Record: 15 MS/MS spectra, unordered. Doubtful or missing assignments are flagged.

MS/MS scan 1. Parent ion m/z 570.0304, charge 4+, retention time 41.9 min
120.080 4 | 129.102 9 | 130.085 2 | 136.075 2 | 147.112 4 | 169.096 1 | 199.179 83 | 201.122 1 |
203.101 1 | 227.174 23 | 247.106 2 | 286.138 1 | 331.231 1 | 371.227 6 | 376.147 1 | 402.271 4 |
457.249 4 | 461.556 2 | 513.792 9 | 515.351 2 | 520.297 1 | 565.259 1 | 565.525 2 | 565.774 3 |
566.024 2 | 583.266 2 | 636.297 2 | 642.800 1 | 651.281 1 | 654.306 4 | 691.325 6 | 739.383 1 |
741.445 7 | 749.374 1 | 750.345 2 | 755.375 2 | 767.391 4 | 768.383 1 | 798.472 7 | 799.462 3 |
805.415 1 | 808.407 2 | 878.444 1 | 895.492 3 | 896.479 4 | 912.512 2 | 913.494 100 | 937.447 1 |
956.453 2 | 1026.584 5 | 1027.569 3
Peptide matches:
1. QYTEFVKPAFEEFC(cam)RPTK (prob. 0.90)
Chemical formula: C105H153N25O30S; Calculated mass: 2276.0936 Da; Explained intensity: 13%; Protein's organism: Caenorhabditis elegans
Peak annotations: 120.080: Imm-F, 129.102: y1-H2O, 130.085: y1-NH3, 136.075: Imm-Y, 147.112: y1, 376.147: b3-NH3, 565.525: precursor-H2O++++, 565.774: precursor-NH3++++, 566.024: precursor-NH3++++ isotope, 642.800: y10++, 651.281: b5-H2O, 691.325: y11++, 750.345: b6-H2O, 755.375: y12++, 808.407: y6, 878.444: y14++, 937.447: y7

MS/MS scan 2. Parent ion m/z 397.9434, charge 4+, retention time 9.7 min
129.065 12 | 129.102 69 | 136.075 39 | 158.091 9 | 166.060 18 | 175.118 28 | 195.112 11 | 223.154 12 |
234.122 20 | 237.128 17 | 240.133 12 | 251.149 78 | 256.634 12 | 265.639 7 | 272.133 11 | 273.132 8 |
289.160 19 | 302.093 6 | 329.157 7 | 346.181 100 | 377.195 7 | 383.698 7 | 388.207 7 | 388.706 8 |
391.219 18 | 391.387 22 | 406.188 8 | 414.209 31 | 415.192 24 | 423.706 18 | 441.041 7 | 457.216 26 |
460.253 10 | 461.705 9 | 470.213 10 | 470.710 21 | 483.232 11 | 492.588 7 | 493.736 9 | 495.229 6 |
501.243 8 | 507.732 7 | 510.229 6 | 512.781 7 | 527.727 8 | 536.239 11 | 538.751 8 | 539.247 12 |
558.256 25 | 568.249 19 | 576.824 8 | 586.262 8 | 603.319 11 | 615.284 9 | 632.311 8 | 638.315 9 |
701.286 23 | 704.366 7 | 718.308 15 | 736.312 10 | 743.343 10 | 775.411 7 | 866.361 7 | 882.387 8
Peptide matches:
1. LHYSGGQKDEQGNR (prob. 0.99)
Chemical formula: C65H101N23O24; Calculated mass: 1587.7390 Da; Explained intensity: 50%; Protein's organism: Caenorhabditis elegans
Peak annotations: 136.075: Imm-Y, 158.091: y1-NH3, 175.118: y1, 223.154: a2, 251.149: b2, 272.133: y2-NH3, 289.160: y2, 329.157: y3-NH3, 346.181: y3, 414.209: b3, 415.192: b11+++, 423.706: y7++, 457.216: y4-NH3, 483.232: b4-H2O, 493.736: b9++, 501.243: b4, 507.732: y9-NH3++, 536.239: y10-NH3++, 615.284: b6, 701.286: y6-NH3, 718.308: y6, 743.343: b7

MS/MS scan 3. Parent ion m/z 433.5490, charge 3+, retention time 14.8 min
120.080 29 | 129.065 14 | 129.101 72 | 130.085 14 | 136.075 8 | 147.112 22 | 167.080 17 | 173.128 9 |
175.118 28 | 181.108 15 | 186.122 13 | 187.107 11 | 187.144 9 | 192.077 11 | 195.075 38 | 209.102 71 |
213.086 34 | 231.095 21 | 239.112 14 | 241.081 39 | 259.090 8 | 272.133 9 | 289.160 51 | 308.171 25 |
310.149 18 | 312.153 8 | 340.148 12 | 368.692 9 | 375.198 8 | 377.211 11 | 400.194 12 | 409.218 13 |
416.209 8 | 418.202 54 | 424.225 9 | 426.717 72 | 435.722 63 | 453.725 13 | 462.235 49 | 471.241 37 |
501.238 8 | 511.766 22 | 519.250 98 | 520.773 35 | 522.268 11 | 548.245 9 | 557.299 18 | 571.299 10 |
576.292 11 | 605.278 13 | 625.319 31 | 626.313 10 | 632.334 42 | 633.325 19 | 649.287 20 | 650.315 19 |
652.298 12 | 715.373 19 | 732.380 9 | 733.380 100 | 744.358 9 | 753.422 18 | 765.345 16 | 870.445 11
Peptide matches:
1. EEVAHTLTENR (prob. 0.99)
Chemical formula: C53H87N17O21; Calculated mass: 1297.6262 Da; Explained intensity: 64%; Protein's organism: Caenorhabditis elegans
Peak annotations: 175.118: y1, 181.108: internal-AH-CO, 209.102: internal-AH, 231.095: a2, 239.112: internal-HT, 241.081: b2-H2O, 259.090: b2, 272.133: y2-NH3, 289.160: y2, 308.171: internal-VAH, 310.149: internal-AHT, 340.148: b3-H2O, 400.194: y3-H2O, 409.218: internal-VAHT, 418.202: y3, 426.717: y7-H2O++, 435.722: y7++, 462.235: y8-H2O++, 471.241: y8++, 501.238: y4-H2O, 511.766: y9-H2O++, 519.250: y4, 520.773: y9++, 548.245: b5-H2O, 576.292: y10-H2O++, 632.334: y5, 649.287: b6-H2O, 715.373: y6-H2O, 733.380: y6, 870.445: y7

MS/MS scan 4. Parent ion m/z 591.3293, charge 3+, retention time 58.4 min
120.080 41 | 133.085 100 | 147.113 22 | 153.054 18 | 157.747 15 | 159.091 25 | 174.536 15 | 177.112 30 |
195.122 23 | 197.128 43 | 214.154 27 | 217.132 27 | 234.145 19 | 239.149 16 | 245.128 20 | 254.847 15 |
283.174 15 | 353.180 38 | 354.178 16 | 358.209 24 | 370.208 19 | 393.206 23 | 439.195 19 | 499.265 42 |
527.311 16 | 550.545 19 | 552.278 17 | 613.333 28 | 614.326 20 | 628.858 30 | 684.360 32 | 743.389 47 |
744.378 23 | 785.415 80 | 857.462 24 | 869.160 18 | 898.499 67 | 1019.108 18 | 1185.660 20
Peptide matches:
1. QLQFPFLLTAEHISK (prob. 0.99)
Chemical formula: C84H130N20O22; Calculated mass: 1770.9669 Da; Explained intensity: 56%; Protein's organism: Caenorhabditis elegans
Peak annotations: 120.080: Imm-F, 147.113: y1, 214.154: a2, 217.132: internal-FP-CO, 234.145: y2, 245.128: internal-FP, 353.180: b3-NH3, 370.208: b3, 393.206: y7++, 439.195: internal-TAEH, 499.265: b4-H2O, 613.333: y5, 614.326: b5, 684.360: y6, 743.389: b6-H2O, 744.378: b6-NH3, 785.415: y7, 857.462: b7-NH3, 898.499: y8

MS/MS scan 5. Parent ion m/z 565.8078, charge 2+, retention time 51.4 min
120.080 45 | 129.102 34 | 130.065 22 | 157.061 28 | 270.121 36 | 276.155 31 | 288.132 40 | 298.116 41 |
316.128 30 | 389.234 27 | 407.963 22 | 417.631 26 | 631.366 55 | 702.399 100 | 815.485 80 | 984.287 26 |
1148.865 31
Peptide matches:
1. EWLAEIIEK (prob. 0.99)
Chemical formula: C53H83N11O16; Calculated mass: 1129.6019 Da; Explained intensity: 65%; Protein's organism: Caenorhabditis elegans
Peak annotations: 129.102: y1-H2O, 276.155: y2, 288.132: a2, 298.116: b2-H2O, 316.128: b2, 389.234: y3, 631.366: y5, 702.399: y6, 815.485: y7

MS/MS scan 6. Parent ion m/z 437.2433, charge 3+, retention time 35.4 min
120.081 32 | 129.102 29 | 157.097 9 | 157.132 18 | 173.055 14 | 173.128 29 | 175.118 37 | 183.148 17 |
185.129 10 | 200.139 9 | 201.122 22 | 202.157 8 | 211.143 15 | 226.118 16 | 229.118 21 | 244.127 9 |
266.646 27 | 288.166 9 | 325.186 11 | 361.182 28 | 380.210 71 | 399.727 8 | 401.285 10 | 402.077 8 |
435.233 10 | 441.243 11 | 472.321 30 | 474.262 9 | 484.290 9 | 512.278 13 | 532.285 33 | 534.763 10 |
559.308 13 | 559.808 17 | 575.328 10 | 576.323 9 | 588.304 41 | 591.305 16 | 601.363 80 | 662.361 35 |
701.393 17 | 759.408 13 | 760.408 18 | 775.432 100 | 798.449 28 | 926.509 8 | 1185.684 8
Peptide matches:
1. LAGAAGAPLNIADR (prob. 0.90)
Chemical formula: C56H96N18O18; Calculated mass: 1308.7150 Da; Explained intensity: 26%; Protein's organism: Caenorhabditis elegans
Peak annotations: 157.132: a2, 175.118: y1, 185.129: b2, 226.118: internal-GAP, 325.186: internal-PLN, 361.182: y3, 399.727: y7++, 441.243: b6, 474.262: y4, 484.290: a7, 512.278: b7, 588.304: y5, 701.393: y6, 798.449: y7, 926.509: y9

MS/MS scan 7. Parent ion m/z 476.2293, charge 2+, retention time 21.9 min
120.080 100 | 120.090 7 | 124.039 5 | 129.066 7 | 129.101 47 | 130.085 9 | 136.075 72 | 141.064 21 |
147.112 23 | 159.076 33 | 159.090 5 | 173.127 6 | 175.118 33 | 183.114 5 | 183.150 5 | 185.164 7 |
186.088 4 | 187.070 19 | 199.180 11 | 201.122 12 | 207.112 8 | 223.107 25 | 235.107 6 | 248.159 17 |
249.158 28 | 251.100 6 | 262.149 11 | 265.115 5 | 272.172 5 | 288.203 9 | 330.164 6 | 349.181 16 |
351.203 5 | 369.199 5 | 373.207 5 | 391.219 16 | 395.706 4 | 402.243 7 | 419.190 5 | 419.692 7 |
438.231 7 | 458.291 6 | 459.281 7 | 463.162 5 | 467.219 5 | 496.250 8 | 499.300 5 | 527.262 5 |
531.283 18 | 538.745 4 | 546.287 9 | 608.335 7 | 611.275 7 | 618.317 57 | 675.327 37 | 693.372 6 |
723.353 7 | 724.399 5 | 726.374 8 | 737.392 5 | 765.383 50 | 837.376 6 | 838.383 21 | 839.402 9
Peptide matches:
1. GEFSENLR (prob. 0.99)
Chemical formula: C40H62N12O15; Calculated mass: 950.4458 Da; Explained intensity: 35%; Protein's organism: Caenorhabditis elegans
Peak annotations: 120.080: Imm-F, 159.076: a2, 175.118: y1, 187.070: b2, 288.203: y2, 402.243: y3, 467.219: precursor-H2O++, 531.283: y4, 618.317: y5, 765.383: y6

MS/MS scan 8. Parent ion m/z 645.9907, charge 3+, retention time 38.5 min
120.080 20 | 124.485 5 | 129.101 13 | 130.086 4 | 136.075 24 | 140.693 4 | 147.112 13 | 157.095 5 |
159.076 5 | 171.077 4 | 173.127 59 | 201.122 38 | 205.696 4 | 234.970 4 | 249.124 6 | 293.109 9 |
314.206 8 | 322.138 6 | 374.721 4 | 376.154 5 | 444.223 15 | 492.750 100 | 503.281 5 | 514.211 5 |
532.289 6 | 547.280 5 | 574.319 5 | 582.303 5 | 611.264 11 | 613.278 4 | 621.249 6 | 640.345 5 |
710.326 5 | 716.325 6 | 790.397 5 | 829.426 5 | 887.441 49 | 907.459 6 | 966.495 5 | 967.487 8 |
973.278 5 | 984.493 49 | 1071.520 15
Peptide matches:
1. SLISAYETSPPTDAEVQK (prob. 0.99)
Chemical formula: C84H134N20O32; Calculated mass: 1934.9473 Da; Explained intensity: 77%; Protein's organism: Caenorhabditis elegans
Peak annotations: 129.101: y1-H2O, 130.086: y1-NH3, 136.075: Imm-Y, 147.112: y1, 159.076: internal-SA, 173.127: a2, 201.122: b2, 314.206: b3, 322.138: internal-SAY, 444.223: y8++, 492.750: y9++, 503.281: y4, 514.211: internal-PTDAE, 574.319: y5, 611.264: internal-PPTDAE, 613.278: internal-PTDAEV, 790.397: y7, 887.441: y8, 966.495: y9-H2O, 984.493: y9, 1071.520: y10

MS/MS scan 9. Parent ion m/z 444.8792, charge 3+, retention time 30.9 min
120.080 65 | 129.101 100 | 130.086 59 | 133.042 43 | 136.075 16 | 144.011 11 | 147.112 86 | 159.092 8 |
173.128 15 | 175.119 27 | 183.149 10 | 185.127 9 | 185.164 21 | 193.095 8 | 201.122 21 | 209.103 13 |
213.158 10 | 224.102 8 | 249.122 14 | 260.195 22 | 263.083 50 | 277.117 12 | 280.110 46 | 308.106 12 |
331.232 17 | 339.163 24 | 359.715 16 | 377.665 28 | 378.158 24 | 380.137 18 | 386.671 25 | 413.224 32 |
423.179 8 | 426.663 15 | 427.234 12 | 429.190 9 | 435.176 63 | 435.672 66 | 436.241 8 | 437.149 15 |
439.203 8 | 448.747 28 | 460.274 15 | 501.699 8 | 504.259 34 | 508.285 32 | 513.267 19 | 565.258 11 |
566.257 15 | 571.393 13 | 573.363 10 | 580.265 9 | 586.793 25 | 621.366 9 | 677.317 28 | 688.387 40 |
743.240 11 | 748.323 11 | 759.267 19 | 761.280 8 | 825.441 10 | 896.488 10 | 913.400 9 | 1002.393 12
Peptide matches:
1. C(cam)FEAHDIEALK (prob. 0.99)
Chemical formula: C58H89N15O19S; Calculated mass: 1331.6180 Da; Explained intensity: 52%; Protein's organism: Caenorhabditis elegans
Peak annotations: 120.080: Imm-F, 129.101: y1-H2O, 130.086: y1-NH3, 133.042: a1, 147.112: y1, 185.127: internal-AL, 209.103: internal-AH, 249.122: internal-FE-CO, 260.195: y2, 277.117: internal-FE, 280.110: a2, 308.106: b2, 331.232: y3, 413.224: y7++, 437.149: b3, 439.203: precursor-NH3+++, 448.747: y8++, 460.274: y4, 501.699: b8++, 504.259: y9-H2O++, 513.267: y9++, 573.363: y5, 586.793: y10++, 688.387: y6, 825.441: y7, 896.488: y8, 1002.393: b8

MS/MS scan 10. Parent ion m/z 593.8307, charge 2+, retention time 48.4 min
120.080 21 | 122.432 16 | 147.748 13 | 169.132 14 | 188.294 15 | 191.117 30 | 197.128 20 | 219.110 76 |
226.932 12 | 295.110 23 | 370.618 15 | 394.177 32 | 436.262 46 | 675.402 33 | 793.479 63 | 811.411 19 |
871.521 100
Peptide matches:
1. M(ox)FVPPLPIEK (prob. 0.60)
2. anything else (prob. 0.40)
Peak annotations: 120.080: Imm-F, 295.110: b2, 394.177: b3, 793.479: y7

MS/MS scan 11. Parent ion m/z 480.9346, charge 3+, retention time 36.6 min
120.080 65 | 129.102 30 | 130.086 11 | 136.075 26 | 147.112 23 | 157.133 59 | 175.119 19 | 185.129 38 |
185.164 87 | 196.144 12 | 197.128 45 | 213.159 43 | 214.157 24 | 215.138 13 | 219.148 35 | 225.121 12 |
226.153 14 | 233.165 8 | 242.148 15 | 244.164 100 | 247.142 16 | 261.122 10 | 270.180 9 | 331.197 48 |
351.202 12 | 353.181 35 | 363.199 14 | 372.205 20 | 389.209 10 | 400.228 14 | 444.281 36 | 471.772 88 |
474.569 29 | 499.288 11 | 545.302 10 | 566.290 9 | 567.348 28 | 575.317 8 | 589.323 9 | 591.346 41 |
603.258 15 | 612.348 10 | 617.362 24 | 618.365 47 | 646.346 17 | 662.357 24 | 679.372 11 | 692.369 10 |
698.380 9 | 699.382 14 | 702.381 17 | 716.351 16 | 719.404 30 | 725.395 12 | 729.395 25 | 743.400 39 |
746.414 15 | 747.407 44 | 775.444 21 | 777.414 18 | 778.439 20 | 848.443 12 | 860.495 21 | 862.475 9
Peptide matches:
1. KIDPIMPGTLEAR (prob. 0.90)
Chemical formula: C63H109N17O19S; Calculated mass: 1439.7806 Da; Explained intensity: 11%; Protein's organism: Caenorhabditis elegans
Peak annotations: 175.119: y1, 363.199: y7-H2O++, 372.205: y7++, 567.348: b5, 589.323: y5, 646.346: y6, 698.380: b6, 725.395: y7-H2O, 743.400: y7, 777.414: b7-H2O

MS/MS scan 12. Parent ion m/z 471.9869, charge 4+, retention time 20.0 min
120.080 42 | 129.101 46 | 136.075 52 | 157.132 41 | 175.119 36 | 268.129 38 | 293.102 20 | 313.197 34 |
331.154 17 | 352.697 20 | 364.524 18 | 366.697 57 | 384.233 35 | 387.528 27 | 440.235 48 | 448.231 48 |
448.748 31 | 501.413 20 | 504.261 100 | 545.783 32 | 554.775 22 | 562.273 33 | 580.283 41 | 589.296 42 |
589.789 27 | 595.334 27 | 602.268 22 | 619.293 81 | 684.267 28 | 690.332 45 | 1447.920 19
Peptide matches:
1. RGVAPNHFQTSAGNC(cam)LR (prob. 0.99)
Chemical formula: C78H125N29O24S; Calculated mass: 1883.9173 Da; Explained intensity: 62%; Protein's organism: Caenorhabditis elegans
Peak annotations: 120.080: Imm-F, 175.119: y1, 313.197: b3, 366.697: b7++, 384.233: b4, 440.235: b8++, 448.231: y3, 504.261: b9++, 545.783: b10-H2O++, 562.273: y4, 589.296: b11-H2O++, 589.789: b11-NH3++, 595.334: b6, 602.268: y5-NH3, 619.293: y5, 690.332: y6

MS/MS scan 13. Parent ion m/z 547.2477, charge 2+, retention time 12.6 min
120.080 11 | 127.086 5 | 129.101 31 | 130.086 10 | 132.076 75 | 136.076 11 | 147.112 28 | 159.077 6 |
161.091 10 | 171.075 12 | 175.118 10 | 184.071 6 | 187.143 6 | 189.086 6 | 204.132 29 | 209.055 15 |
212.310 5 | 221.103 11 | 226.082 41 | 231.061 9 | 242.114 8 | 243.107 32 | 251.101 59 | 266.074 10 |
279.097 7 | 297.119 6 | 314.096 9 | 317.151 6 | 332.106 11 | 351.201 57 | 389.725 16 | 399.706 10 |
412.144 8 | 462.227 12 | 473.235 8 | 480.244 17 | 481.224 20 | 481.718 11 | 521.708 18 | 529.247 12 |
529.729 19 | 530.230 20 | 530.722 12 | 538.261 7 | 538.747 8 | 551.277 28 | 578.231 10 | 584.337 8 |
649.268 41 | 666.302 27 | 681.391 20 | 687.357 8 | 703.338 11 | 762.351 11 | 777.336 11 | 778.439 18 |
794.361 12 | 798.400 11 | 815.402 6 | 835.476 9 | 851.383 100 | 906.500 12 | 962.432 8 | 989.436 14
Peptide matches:
1. NQGQDAEFGK (prob. 0.99)
Chemical formula: C45H68N14O18; Calculated mass: 1092.4836 Da; Explained intensity: 42%; Protein's organism: Caenorhabditis elegans
Peak annotations: 120.080: Imm-F, 129.101: y1-H2O, 130.086: y1-NH3, 147.112: y1, 204.132: y2, 226.082: b2-NH3, 243.107: b2, 351.201: y3, 462.227: y4-H2O, 480.244: y4, 481.224: y9-H2O++, 551.277: y5, 666.302: y6, 777.336: y7-NH3, 794.361: y7, 851.383: y8

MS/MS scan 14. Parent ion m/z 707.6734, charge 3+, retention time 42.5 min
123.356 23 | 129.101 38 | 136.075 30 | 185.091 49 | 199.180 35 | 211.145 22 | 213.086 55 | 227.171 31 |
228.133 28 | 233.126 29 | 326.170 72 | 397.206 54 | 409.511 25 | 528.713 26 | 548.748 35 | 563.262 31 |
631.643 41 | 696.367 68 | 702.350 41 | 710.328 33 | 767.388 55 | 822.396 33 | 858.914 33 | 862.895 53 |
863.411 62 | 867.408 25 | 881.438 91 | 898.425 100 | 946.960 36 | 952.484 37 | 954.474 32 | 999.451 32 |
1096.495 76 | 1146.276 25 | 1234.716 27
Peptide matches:
1. DPLASSM(ox)HSNLANAFSSSLR (prob. 0.90)
Chemical formula: C88H141N27O32S; Calculated mass: 2119.9957 Da; Explained intensity: 45%; Protein's organism: Caenorhabditis elegans
Peak annotations: 185.091: a2, 211.145: internal-PL, 213.086: b2, 228.133: internal-NL, 326.170: b3, 397.206: b4, 696.367: y6, 702.350: y13++, 862.895: y16++, 881.438: y8, 898.425: y17++, 952.484: y9

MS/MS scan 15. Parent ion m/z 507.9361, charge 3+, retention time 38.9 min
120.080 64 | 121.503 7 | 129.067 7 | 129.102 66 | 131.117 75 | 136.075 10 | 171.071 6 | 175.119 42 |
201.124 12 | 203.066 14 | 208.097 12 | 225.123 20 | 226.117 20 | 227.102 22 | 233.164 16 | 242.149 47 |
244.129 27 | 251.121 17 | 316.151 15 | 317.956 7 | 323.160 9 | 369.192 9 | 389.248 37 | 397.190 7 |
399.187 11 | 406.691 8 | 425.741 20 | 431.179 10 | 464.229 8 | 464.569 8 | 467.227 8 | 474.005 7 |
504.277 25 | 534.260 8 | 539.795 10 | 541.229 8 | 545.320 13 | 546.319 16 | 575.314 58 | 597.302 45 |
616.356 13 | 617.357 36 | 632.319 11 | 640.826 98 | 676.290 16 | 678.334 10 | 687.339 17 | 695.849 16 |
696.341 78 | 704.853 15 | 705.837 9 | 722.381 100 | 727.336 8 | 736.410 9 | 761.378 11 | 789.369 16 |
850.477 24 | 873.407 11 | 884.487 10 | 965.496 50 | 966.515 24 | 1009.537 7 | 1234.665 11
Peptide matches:
1. LQSDIDKFADTIR (prob. 0.99)
Chemical formula: C66H108N18O23; Calculated mass: 1520.7835 Da; Explained intensity: 58%; Protein's organism: Caenorhabditis elegans
Peak annotations: 120.080: Imm-F, 175.119: y1, 203.066: internal-SD, 225.123: b2-NH3, 242.149: b2, 244.129: y4-NH3++, 316.151: internal-SDI, 389.248: y3, 425.741: y7++, 431.179: internal-SDID, 504.277: y4, 539.795: y9++, 575.314: y5, 597.302: y10++, 632.319: y11-NH3++, 640.826: y11++, 695.849: y12-H2O++, 696.341: y12-NH3++, 704.853: y12++, 722.381: y6, 850.477: y7, 965.496: y8

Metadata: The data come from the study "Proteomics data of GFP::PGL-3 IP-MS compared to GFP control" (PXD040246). Biological source: Caenorhabditis elegans. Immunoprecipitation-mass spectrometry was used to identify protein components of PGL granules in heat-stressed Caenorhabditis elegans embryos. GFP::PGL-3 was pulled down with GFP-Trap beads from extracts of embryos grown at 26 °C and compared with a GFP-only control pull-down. The sample: material: embryos; treatment: heat stress (26 °C); extract: GFP-Trap immunoprecipitation. Protease for the digest: trypsin. The measurements used Orbitrap Exploris 480 as the mass spectrometer and HCD for fragmentation.